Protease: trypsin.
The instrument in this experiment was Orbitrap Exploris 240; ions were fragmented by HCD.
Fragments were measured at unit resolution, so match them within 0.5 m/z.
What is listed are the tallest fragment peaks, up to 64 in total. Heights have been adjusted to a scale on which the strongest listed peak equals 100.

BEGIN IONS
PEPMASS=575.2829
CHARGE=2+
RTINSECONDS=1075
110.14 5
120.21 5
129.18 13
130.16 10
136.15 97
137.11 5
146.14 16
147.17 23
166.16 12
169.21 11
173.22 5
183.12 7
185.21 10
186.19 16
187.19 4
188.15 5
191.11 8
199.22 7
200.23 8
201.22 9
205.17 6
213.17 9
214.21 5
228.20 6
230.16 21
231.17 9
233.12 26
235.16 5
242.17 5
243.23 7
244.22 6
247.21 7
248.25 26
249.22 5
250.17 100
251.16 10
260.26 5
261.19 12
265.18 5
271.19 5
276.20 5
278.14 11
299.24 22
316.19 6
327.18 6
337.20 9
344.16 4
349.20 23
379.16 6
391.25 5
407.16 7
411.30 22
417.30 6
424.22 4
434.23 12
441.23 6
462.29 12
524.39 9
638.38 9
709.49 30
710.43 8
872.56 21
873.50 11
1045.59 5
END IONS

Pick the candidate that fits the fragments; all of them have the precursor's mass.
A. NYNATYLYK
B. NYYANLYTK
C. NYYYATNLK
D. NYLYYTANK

The answer is B, NYYANLYTK. Matching the b and y ions to the spectrum gives 4 for A, 9 for B, 6 for C and 5 for D.

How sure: 99%
Matched peaks: 250.17 -> a2; 136.15 -> Y immonium; 709.49 -> y6; 248.25 -> y2; 147.17 -> y1; 411.30 -> y3; 872.56 -> y7; 230.16 -> y2-H2O; 129.18 -> y1-H2O; 261.19 -> b2-NH3; 278.14 -> b2; 873.50 -> y7 isotope; 638.38 -> y5; 524.39 -> y4; 710.43 -> y6 isotope; 441.23 -> b3; 260.26 -> b2-H2O; 424.22 -> b3-NH3